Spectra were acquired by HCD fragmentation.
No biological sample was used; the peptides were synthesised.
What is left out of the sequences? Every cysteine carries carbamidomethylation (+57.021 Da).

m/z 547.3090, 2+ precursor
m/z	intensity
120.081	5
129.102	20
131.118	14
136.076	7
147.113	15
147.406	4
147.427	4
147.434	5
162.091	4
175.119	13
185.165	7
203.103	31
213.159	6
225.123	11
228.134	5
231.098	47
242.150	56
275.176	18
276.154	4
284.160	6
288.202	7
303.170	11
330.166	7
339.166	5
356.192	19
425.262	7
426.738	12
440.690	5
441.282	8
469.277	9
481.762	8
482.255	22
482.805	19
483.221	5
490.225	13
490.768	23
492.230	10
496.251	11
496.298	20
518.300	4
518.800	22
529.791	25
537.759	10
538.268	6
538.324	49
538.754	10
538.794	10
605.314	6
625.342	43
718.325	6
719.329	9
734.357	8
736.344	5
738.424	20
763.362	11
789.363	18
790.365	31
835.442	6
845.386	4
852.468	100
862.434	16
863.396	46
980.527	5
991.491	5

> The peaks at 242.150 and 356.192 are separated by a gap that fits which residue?
The residue matching the gap of 114.042 is asparagine (N), residue mass 114.043.

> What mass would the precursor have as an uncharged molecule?
The calculation (m/z − 1.00728) × 2 returns 1092.603 Da.

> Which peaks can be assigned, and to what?
175.119,y1
288.202,y2
425.262,y3
496.298,y4
625.342,y5
738.424,y6
852.468,y7
426.738,y7^2
980.527,y8
490.768,y8^2
242.150,b2
356.192,b3
469.277,b4
835.442,y7-17
481.762,y8-18^2
482.255,y8-17^2
225.123,b2-17
339.166,b3-17
441.282,a4
538.794,precursor-17^2
228.134,int(NI)

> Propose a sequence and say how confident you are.
LQNIEAHLR (confidence 99%)

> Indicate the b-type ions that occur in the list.
b2, b3 and b4.